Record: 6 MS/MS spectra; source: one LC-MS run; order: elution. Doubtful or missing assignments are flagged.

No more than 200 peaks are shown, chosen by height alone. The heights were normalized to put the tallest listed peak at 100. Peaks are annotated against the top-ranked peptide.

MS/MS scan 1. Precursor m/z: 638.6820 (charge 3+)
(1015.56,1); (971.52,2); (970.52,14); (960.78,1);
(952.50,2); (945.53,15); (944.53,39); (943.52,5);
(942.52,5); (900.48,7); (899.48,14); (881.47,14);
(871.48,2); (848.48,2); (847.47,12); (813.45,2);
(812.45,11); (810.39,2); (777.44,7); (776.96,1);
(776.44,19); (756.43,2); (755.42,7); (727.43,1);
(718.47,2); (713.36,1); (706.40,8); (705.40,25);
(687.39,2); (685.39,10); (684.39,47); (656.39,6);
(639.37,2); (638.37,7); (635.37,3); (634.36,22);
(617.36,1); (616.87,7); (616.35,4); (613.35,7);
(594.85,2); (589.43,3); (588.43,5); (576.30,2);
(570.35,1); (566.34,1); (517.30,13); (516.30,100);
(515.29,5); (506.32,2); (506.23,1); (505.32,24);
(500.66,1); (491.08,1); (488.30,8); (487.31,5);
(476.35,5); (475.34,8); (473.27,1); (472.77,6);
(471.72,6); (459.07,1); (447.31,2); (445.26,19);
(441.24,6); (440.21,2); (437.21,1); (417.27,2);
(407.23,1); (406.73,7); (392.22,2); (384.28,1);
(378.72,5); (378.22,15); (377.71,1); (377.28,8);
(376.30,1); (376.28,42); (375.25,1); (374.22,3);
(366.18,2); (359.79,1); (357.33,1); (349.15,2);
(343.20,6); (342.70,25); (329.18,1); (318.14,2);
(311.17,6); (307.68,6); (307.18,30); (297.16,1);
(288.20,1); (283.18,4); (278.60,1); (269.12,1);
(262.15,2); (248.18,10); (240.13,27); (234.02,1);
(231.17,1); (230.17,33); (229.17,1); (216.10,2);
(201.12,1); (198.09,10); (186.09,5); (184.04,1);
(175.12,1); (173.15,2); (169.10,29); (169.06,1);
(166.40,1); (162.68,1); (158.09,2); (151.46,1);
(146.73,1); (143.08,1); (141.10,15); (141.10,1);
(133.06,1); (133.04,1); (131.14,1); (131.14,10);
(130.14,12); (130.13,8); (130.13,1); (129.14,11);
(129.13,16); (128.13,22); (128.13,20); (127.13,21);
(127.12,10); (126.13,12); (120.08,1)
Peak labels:
y1 +K[TMT6plex]	376.28
y2 +E	505.32
y3 +E	634.36
y4 +A	705.40
y5 +A	776.44
y6 +A	847.47
y7 +P	944.53
y7²⁺	472.77
y8 +A	1015.56
b2 +[TMT6plex]-GS	374.22
b3 +A	445.26
b4 +A	516.30
b5 +P	613.35
b6 +A	684.39
b7 +A	755.42
b8 +G	812.45
b9 +S	899.48
b10 +A	970.52
y2-H2O	487.31
y3-H2O	616.35
y4-H2O	687.39
b9-H2O	881.47
b10-H2O	952.50
a3	417.27
a4	488.30
a6	656.39
a7	727.43
a9	871.48
a10	942.52
internal-AP-CO	141.10
internal-AA	143.08
internal-AP	169.10
internal-AGS-H2O	198.09
internal-AGS	216.10
internal-AAP	240.13
internal-PAAG	297.16
internal-AAPA	311.17
internal-PAAAE	440.21
whole tag	230.17
reporter	126.13
reporter	127.12
reporter	127.13
reporter	128.13
reporter	128.13
reporter	129.13
reporter	129.14
reporter	130.13
reporter	130.13
reporter	130.14
reporter	131.14
reporter	131.14
whole tag isotope	231.17
y1 isotope	377.28
y7²⁺ isotope	473.27
y2 isotope	506.32
b4 isotope	517.30
y3 isotope	635.37
b6 isotope	685.39
y4 isotope	706.40
b7 isotope	756.43
y5 isotope	777.44
b8 isotope	813.45
y6 isotope	848.48
b9 isotope	900.48
a10 isotope	943.52
y7 isotope	945.53
b10 isotope	971.52
Top hit: [TMT6plex]-GSAAPAAGSAPAAAEEK[TMT6plex]
Estimated probability: 99%
Precursor mass error: -1.0 ppm; Explained intensity: 78%; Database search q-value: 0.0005

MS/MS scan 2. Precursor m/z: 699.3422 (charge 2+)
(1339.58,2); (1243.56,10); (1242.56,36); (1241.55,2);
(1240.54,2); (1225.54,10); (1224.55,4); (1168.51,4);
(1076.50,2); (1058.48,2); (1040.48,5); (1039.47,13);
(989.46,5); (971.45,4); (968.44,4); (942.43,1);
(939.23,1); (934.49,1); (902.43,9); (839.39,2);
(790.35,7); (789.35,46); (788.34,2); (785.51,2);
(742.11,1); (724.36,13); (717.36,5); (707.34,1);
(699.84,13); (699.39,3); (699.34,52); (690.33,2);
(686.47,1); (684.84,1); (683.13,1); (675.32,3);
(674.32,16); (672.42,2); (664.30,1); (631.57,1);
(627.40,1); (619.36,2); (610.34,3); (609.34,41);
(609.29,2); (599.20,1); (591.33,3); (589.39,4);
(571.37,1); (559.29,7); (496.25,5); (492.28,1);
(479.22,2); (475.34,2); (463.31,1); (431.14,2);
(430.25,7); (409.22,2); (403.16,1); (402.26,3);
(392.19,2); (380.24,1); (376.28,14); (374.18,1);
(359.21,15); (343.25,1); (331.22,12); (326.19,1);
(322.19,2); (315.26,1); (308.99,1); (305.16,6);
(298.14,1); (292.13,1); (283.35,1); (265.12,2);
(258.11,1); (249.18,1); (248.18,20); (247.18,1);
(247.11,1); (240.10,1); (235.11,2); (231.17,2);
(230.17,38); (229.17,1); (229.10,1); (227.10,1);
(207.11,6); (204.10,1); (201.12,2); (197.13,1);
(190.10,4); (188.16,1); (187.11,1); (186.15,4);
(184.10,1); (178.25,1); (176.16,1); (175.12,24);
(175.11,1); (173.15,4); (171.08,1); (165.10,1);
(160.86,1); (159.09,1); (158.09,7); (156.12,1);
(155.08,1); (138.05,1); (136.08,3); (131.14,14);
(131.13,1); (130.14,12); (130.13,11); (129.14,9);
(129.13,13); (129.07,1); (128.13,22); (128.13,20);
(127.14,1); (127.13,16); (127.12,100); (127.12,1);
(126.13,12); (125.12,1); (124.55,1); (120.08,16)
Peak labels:
y1 +R	175.12
y2 +F	322.19
y3 +S	409.22
y4 +S	496.25
y5 +L	609.34
y6 +D	724.36
y7 +D	839.39
y8 +E	968.44
y9 +A	1039.47
b1 +[TMT6plex]-E	359.21
b2 +A	430.25
b3 +E	559.29
b4 +D	674.32
b5 +D	789.35
b6 +L	902.43
b7 +S	989.46
b8 +S	1076.50
y1-NH3	158.09
y2-NH3	305.16
y3-NH3	392.19
y4-NH3	479.22
y5-H2O	591.33
y6-NH3	707.34
b7-H2O	971.45
b8-H2O	1058.48
a1	331.22
a2	402.26
parent-H2O²⁺	690.33
parent²⁺	699.34
internal-LS	201.12
internal-SF-CO	207.11
internal-SF	235.11
internal-AEDD	431.14
imm(F)	120.08
whole tag	230.17
reporter	126.13
reporter	127.12
reporter	127.12
reporter	127.13
reporter	127.14
reporter	128.13
reporter	128.13
reporter	129.13
reporter	129.14
reporter	130.13
reporter	130.14
reporter	131.13
reporter	131.14
whole tag isotope	231.17
y5 isotope	610.34
b4 isotope	675.32
parent²⁺ isotope	699.84
b5 isotope	790.35
y9 isotope	1040.48
Top hit: [TMT6plex]-EAEDDLSSFR
Estimated probability: 99%
Precursor mass error: +1.8 ppm; Explained intensity: 76%; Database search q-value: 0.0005

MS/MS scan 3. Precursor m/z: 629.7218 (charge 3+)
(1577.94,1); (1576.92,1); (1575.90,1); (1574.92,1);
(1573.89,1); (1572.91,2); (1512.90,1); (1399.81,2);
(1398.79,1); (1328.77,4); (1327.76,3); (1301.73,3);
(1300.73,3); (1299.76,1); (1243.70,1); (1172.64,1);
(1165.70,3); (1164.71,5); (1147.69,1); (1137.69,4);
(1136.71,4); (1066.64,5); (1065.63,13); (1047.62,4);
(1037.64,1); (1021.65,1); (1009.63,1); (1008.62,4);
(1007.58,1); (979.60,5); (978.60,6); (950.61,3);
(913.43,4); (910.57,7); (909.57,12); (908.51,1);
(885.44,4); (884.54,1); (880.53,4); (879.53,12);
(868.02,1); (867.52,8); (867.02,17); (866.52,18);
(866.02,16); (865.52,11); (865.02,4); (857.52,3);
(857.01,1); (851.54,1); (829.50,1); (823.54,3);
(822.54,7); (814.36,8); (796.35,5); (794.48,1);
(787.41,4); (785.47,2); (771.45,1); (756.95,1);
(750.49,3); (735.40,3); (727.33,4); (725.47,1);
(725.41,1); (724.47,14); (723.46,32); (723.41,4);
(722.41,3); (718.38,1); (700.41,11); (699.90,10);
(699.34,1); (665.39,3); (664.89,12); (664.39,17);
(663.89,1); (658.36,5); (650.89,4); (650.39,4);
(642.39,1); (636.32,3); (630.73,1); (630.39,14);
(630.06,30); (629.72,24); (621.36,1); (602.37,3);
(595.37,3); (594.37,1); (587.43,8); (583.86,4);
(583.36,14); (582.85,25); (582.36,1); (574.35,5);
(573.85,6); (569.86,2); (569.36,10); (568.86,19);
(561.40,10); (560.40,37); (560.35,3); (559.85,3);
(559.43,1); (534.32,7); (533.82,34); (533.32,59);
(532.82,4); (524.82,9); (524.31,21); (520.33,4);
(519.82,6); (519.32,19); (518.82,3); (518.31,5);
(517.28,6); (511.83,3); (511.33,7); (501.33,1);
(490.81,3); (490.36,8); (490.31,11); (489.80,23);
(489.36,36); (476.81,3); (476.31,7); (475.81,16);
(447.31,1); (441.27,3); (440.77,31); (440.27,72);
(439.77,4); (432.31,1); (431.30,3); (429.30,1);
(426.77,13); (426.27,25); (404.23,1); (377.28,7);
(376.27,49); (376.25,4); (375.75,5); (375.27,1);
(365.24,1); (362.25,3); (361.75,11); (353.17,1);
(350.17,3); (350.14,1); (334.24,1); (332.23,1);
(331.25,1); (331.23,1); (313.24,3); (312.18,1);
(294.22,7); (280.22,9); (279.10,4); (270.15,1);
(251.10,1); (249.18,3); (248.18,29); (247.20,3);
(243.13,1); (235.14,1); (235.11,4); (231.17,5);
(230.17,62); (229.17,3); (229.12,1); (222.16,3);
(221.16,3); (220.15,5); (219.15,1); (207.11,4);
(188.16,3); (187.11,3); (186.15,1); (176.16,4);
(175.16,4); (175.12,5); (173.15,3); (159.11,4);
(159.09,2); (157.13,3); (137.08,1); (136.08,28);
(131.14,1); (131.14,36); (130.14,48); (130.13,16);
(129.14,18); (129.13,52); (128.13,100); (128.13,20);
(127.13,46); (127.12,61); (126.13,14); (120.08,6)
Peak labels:
y1 +K[TMT6plex]	376.27
y2 +L	489.36
y3 +A	560.40
y4 +Y	723.46
y5 +V	822.54
y6 +S	909.57
y7 +V	1008.62
y9 +YE	1300.73
b1 +[TMT6plex]-K[TMT6plex]	587.43
b1²⁺	294.22
b2 +Y	750.49
b2²⁺	375.75
b3 +E	879.53
b3²⁺	440.27
b4 +V	978.60
b4²⁺	489.80
b5 +S	1065.63
b5²⁺	533.32
b6 +V	1164.71
b6²⁺	582.85
b7 +Y	1327.76
b7²⁺	664.39
b8²⁺ +A	699.90
b5-H2O	1047.62
b5-H2O²⁺	524.31
b6-H2O²⁺	573.85
a1	559.43
a3	851.54
a4	950.61
a5	1037.64
a6	1136.71
parent³⁺	629.72
internal-VS-CO	159.11
internal-VS	187.11
internal-YA-CO	207.11
internal-EV	229.12
internal-YA	235.11
internal-SVY	350.17
imm(Y)	136.08
whole tag	230.17
reporter	126.13
reporter	127.12
reporter	127.13
reporter	128.13
reporter	128.13
reporter	129.13
reporter	129.14
reporter	130.13
reporter	130.14
reporter	131.14
reporter	131.14
imm(Y) isotope	137.08
whole tag isotope	231.17
b2²⁺ isotope	376.25
y1 isotope	377.28
b3²⁺ isotope	440.77
b3²⁺ 2nd isotope	441.27
b4²⁺ isotope	490.31
y2 isotope	490.36
b4²⁺ 2nd isotope	490.81
b5-H2O²⁺ isotope	524.82
b5²⁺ isotope	533.82
b5²⁺ 2nd isotope	534.32
y3 isotope	561.40
b6-H2O²⁺ isotope	574.35
b6²⁺ isotope	583.36
b6²⁺ 2nd isotope	583.86
parent³⁺ isotope	630.06
parent³⁺ 2nd isotope	630.39
parent³⁺ 3rd isotope	630.73
b7²⁺ isotope	664.89
b7²⁺ 2nd isotope	665.39
b8²⁺ isotope	700.41
y4 isotope	724.47
y4 2nd isotope	725.47
y5 isotope	823.54
b3 isotope	880.53
y6 isotope	910.57
b4 isotope	979.60
y7 isotope	1009.63
b5 isotope	1066.64
y9 isotope	1301.73
b7 isotope	1328.77
Top hit: [TMT6plex]-K[TMT6plex]YEVSVYALK[TMT6plex]
Estimated probability: 99%
Precursor mass error: -2.6 ppm; Explained intensity: 73%; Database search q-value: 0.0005

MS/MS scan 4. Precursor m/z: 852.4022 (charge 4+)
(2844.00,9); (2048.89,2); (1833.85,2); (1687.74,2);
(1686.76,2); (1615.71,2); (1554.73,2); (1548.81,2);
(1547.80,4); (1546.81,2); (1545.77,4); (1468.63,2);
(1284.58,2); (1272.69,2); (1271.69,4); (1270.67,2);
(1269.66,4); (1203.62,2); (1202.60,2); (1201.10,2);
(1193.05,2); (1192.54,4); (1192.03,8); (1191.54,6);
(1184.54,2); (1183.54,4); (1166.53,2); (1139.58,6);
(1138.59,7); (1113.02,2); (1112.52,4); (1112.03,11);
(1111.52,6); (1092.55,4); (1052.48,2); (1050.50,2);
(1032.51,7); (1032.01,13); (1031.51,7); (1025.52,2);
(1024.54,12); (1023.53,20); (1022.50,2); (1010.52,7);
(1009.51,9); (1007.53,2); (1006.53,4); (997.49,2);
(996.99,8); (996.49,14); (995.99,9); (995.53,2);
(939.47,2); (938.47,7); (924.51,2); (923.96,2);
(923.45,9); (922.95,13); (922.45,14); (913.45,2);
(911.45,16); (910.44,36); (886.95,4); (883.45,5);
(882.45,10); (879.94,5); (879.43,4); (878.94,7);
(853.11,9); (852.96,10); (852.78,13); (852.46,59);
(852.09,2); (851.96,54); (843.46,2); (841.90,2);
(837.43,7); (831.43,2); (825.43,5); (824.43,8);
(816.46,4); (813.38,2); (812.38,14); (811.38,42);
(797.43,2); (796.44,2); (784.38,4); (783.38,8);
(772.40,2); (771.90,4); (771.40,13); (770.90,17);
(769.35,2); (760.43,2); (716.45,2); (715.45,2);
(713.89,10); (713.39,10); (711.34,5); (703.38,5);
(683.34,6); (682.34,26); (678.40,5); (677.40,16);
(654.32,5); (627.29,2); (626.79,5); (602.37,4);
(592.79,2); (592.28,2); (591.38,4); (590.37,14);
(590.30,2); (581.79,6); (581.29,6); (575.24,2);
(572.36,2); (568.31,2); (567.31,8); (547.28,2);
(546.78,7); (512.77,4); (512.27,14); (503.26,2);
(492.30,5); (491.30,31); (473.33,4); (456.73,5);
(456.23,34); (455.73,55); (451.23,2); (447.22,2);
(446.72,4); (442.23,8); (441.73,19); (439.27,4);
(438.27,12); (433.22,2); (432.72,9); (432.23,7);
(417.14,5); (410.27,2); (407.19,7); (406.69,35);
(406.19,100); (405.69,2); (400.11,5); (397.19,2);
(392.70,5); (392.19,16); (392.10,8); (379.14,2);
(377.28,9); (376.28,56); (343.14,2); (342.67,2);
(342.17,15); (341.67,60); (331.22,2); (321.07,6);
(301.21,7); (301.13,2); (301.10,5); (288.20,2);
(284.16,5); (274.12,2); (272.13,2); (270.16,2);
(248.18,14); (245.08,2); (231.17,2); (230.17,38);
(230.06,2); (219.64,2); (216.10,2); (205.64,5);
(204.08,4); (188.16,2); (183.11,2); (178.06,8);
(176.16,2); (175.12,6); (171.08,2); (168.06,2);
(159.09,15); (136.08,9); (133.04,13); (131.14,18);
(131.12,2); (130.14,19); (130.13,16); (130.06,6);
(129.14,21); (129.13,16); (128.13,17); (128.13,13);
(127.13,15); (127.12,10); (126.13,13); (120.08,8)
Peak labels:
y1 +K[TMT6plex]	376.28
y2 +D	491.30
y3 +V	590.37
y4 +S	677.40
y5 +C[Carbamidomethyl]	837.43
y6 +T	938.47
y7 +A	1009.51
y9 +FI	1269.66
y10²⁺ +R	713.39
y11²⁺ +D	770.90
y13²⁺ +TD	878.94
y14²⁺ +S	922.45
y15²⁺ +F	995.99
y16²⁺ +A	1031.51
y17²⁺ +C[Carbamidomethyl]	1111.52
y18²⁺ +C[Carbamidomethyl]	1191.54
b1 +[TMT6plex]-A	301.21
b2 +H	438.27
b2²⁺	219.64
b3 +E	567.31
b3²⁺	284.16
b4 +D	682.34
b4²⁺	341.67
b5 +E	811.38
b5²⁺	406.19
b6 +V	910.44
b6²⁺	455.73
b7 +L	1023.53
b7²⁺	512.27
b8²⁺ +C[Carbamidomethyl]	592.28
b20²⁺	1284.58
y3-H2O	572.36
y14-H2O²⁺	913.45
y16-H2O²⁺	1022.50
b5-H2O²⁺	397.19
b6-H2O²⁺	446.72
b7-H2O²⁺	503.26
a2	410.27
a5	783.38
a6	882.45
a7	995.53
internal-ED	245.08
internal-DR	272.13
internal-LC[Carbamidomethyl]	274.12
internal-C[Carbamidomethyl]C[Carbamidomethyl]	321.07
internal-C[Carbamidomethyl]AF	379.14
internal-C[Carbamidomethyl]C[Carbamidomethyl]A	392.10
internal-AFST	407.19
imm(F)	120.08
imm(C(cam))	133.04
whole tag	230.17
reporter	126.13
reporter	127.12
reporter	127.13
reporter	128.13
reporter	128.13
reporter	129.13
reporter	129.14
reporter	130.13
reporter	130.14
reporter	131.14
whole tag isotope	231.17
b4²⁺ isotope	342.17
b4²⁺ 2nd isotope	342.67
y1 isotope	377.28
b5²⁺ isotope	406.69
b2 isotope	439.27
b6-H2O²⁺ isotope	447.22
b6²⁺ isotope	456.23
b6²⁺ 2nd isotope	456.73
y2 isotope	492.30
b7²⁺ isotope	512.77
b3 isotope	568.31
y3 isotope	591.38
b8²⁺ isotope	592.79
y4 isotope	678.40
b4 isotope	683.34
y10²⁺ isotope	713.89
y11²⁺ isotope	771.40
y11²⁺ 2nd isotope	771.90
y11²⁺ 3rd isotope	772.40
b5 isotope	812.38
b5 2nd isotope	813.38
y13²⁺ isotope	879.43
y13²⁺ 2nd isotope	879.94
a6 isotope	883.45
b6 isotope	911.45
y14²⁺ isotope	922.95
y14²⁺ 2nd isotope	923.45
y14²⁺ 3rd isotope	923.96
y6 isotope	939.47
y15²⁺ isotope	996.49
y15²⁺ 2nd isotope	996.99
y15²⁺ 3rd isotope	997.49
y7 isotope	1010.52
b7 isotope	1024.54
y16²⁺ isotope	1032.01
y16²⁺ 2nd isotope	1032.51
y17²⁺ isotope	1112.03
y17²⁺ 2nd isotope	1112.52
y17²⁺ 3rd isotope	1113.02
y18²⁺ isotope	1192.03
y18²⁺ 2nd isotope	1192.54
y18²⁺ 3rd isotope	1193.05
y9 isotope	1270.67
Top hit: [TMT6plex]-AHEDEVLC[Carbamidomethyl]C[Carbamidomethyl]AFSTDDRFIATC[Carbamidomethyl]SVDK[TMT6plex] via the M+2 peak
Estimated probability: 99%
Explained intensity: 71%; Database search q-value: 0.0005

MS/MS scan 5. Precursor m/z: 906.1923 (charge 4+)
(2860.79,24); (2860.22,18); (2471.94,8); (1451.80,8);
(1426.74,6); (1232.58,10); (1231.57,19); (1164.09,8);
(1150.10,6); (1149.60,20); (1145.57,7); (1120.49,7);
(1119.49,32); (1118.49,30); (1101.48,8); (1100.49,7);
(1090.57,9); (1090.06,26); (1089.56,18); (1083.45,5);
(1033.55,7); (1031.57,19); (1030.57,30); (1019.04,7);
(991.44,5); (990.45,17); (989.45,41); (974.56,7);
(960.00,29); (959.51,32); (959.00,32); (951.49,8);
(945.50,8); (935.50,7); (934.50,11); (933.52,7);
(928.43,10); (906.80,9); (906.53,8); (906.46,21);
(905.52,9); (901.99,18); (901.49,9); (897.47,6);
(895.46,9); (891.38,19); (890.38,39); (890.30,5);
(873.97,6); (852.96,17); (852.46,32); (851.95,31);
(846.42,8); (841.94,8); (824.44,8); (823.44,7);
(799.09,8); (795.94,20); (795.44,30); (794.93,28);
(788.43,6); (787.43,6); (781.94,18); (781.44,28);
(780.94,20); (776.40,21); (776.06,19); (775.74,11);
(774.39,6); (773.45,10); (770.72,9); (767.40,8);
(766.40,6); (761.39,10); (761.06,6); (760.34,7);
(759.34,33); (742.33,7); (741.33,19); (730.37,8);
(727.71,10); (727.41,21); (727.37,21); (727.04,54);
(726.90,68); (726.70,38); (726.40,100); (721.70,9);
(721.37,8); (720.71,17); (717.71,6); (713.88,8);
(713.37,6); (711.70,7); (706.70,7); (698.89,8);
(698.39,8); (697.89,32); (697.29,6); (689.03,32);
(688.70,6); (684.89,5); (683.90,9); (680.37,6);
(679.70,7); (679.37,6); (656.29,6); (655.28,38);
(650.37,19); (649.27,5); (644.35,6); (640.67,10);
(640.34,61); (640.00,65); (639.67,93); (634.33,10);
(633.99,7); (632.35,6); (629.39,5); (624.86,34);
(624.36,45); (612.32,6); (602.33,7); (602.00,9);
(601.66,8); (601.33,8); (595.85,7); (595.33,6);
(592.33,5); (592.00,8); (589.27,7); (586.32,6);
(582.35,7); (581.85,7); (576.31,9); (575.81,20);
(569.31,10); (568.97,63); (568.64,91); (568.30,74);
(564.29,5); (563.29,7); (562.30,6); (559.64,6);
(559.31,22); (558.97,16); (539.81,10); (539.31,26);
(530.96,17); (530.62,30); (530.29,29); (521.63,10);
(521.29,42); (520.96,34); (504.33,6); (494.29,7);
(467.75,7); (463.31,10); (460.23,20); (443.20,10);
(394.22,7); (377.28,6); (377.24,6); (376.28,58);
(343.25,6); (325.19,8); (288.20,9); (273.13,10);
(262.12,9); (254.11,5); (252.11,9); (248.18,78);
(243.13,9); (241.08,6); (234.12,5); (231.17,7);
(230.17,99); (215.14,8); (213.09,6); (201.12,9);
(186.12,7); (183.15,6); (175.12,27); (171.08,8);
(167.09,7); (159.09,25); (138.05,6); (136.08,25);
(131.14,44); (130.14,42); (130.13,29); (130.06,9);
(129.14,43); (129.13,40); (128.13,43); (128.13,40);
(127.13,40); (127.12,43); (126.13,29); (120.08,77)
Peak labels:
y1 +R	175.12
y4 +NNG	460.23
y5 +E	589.27
b7²⁺	539.31
b8²⁺ +L	595.85
b9²⁺ +G	624.36
b10²⁺ +F	697.89
b11 +G	1451.80
b11²⁺	726.40
b12²⁺ +H	794.93
b12³⁺	530.29
b13²⁺ +N	851.95
b13³⁺	568.30
b14²⁺ +V	901.49
b14³⁺	601.33
b15²⁺ +D	959.00
b15³⁺	639.67
b16³⁺ +F	688.70
b17²⁺ +N	1089.56
b17³⁺	726.70
b18³⁺ +F	775.74
y4-NH3	443.20
y8-CH4SO	890.38
y9-CH4SO	989.45
y10-CH4SO	1118.49
y11-CH4SO	1231.57
internal-GFG	262.12
imm(F)	120.08
imm(Y)	136.08
whole tag	230.17
reporter	126.13
reporter	127.12
reporter	127.13
reporter	128.13
reporter	128.13
reporter	129.13
reporter	129.14
reporter	130.13
reporter	130.14
reporter	131.14
whole tag isotope	231.17
b12³⁺ isotope	530.62
b12³⁺ 2nd isotope	530.96
b7²⁺ isotope	539.81
b13³⁺ isotope	568.64
b13³⁺ 2nd isotope	568.97
b13³⁺ 3rd isotope	569.31
b14³⁺ isotope	601.66
b14³⁺ 2nd isotope	602.00
b14³⁺ 3rd isotope	602.33
b9²⁺ isotope	624.86
b15³⁺ isotope	640.00
b15³⁺ 2nd isotope	640.34
b15³⁺ 3rd isotope	640.67
b16³⁺ isotope	689.03
b10²⁺ isotope	698.39
b10²⁺ 2nd isotope	698.89
b11²⁺ isotope	726.90
b17³⁺ isotope	727.04
b17³⁺ 2nd isotope	727.37
b11²⁺ 2nd isotope	727.41
b17³⁺ 3rd isotope	727.71
b18³⁺ isotope	776.06
b18³⁺ 2nd isotope	776.40
b12²⁺ isotope	795.44
b12²⁺ 2nd isotope	795.94
b13²⁺ isotope	852.46
b13²⁺ 2nd isotope	852.96
y8-CH4SO isotope	891.38
b14²⁺ isotope	901.99
y9-CH4SO isotope	990.45
y9-CH4SO 2nd isotope	991.44
b17²⁺ isotope	1090.06
b17²⁺ 2nd isotope	1090.57
y10-CH4SO isotope	1119.49
y10-CH4SO 2nd isotope	1120.49
y11-CH4SO isotope	1232.58
Top hit: [TMT6plex]-GRFPLYNLGFGHNVDFNFLEVM[Oxidation]SMENNGR via the M+2 peak
Estimated probability: 60%
Lower-ranked matches: [TMT6plex]-GRFPLYNLGFGHNVDFNFLEVMSM[Oxidation]ENNGR via the M+2 peak [30%]

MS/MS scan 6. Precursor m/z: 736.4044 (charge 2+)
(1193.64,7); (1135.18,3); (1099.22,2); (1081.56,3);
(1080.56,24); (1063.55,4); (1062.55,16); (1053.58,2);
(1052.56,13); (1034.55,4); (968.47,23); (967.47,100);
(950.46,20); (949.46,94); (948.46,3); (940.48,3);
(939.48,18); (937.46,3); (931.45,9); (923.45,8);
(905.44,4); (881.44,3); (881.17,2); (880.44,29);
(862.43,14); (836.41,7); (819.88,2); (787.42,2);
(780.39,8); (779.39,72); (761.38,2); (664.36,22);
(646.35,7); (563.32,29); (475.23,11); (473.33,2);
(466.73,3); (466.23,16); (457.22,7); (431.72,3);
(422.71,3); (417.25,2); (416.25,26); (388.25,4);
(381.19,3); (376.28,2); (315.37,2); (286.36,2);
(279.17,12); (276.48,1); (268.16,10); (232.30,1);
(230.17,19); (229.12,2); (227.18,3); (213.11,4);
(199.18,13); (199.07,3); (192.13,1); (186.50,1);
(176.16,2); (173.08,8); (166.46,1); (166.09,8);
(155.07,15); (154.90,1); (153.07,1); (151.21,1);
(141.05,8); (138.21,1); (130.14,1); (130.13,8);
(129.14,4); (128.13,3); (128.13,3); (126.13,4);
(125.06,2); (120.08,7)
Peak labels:
y1 +F	166.09
y2 +L	279.17
b1 +[TMT6plex]-W	416.25
b2 +F	563.32
b3 +T	664.36
b4 +D	779.39
b5 +T	880.44
b6 +S	967.47
b7 +I	1080.56
b8 +I	1193.64
b3-H2O	646.35
b4-H2O	761.38
b5-H2O	862.43
b6-H2O	949.46
b7-H2O	1062.55
a1	388.25
a6	939.48
a7	1052.56
internal-II-CO	199.18
internal-II	227.18
imm(F)	120.08
whole tag	230.17
reporter	126.13
reporter	128.13
reporter	128.13
reporter	129.14
reporter	130.13
reporter	130.14
b1 isotope	417.25
b4 isotope	780.39
b5 isotope	881.44
a6 isotope	940.48
b6-H2O isotope	950.46
b6 isotope	968.47
b7-H2O isotope	1063.55
b7 isotope	1081.56
Top hit: [TMT6plex]-WFTDTSIILF
Estimated probability: 99%
Precursor mass error: -1.3 ppm; Explained intensity: 79%; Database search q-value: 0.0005

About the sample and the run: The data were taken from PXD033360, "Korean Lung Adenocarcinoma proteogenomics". The sample comes from Homo sapiens. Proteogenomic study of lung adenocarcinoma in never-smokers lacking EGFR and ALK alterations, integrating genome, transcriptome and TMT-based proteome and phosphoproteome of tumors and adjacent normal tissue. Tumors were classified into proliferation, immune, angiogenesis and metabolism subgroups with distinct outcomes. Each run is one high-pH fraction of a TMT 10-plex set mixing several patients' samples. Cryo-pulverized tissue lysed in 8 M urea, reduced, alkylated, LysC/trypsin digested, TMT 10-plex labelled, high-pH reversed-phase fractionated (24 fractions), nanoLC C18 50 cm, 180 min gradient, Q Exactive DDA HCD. Sample conditions: material: lung tissue; clinical group: never-smoker lung adenocarcinoma without EGFR or ALK alteration; extract: tryptic peptides, high-pH reversed-phase fraction, global proteome; fraction: 21. Peptides were produced with trypsin as the protease. Mass spectrometer: Q Exactive. Fragmentation method: HCD.